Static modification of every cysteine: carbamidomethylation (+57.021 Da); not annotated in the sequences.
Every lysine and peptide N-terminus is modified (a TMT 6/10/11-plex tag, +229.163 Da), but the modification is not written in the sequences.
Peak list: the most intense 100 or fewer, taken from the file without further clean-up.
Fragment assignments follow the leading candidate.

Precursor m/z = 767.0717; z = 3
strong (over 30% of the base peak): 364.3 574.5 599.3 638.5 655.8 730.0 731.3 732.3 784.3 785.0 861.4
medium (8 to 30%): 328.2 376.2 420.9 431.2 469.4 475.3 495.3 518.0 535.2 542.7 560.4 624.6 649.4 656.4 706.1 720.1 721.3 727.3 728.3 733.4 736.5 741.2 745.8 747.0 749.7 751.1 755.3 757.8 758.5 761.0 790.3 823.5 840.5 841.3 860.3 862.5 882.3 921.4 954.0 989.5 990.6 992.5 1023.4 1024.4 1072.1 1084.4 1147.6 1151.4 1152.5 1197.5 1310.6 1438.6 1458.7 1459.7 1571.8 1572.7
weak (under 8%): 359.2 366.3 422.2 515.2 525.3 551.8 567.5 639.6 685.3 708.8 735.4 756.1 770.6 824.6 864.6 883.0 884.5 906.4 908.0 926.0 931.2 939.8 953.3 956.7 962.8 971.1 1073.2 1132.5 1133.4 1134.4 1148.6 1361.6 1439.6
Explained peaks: 422.2 = y3, 535.2 = y4, 731.3 = y6, 366.3 = y6²⁺, 860.3 = y7, 1023.4 = y8, 1151.4 = y9, 1361.6 = y11, 1458.7 = y12, 730.0 = y12²⁺, 1571.8 = y13, 359.2 = b1, 515.2 = b2, 727.3 = b4, 364.3 = b4²⁺, 840.5 = b5, 420.9 = b5²⁺, 469.4 = b6²⁺, 518.0 = b7²⁺, 1147.6 = b8, 574.5 = b8²⁺, 638.5 = b9²⁺, 1438.6 = b10, 720.1 = b10²⁺, 784.3 = b11²⁺, 882.3 = b13²⁺, 761.0 = parent-H2O³⁺, 728.3 = b4 iso1, 732.3 = y6 iso1, 841.3 = b5 iso1, 1024.4 = y8 iso1, 1148.6 = b8 iso1, 1152.5 = y9 iso1, 1439.6 = b10 iso1, 1459.7 = y12 iso1
Sequence: ERPDLPPIQYEPVLCSR selected as M+1 (50%) or ERPDLPPIQ(+0.98)YEPVLCSR (25%)
Observed mass: 2298.193 Da (M+1 peak)

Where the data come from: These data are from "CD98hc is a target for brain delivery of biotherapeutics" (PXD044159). The origin of the sample is Homo sapiens. Digestion was done with trypsin. Run on Orbitrap Fusion, fragmented with CID. Fragment m/z values are accurate only to about 0.5.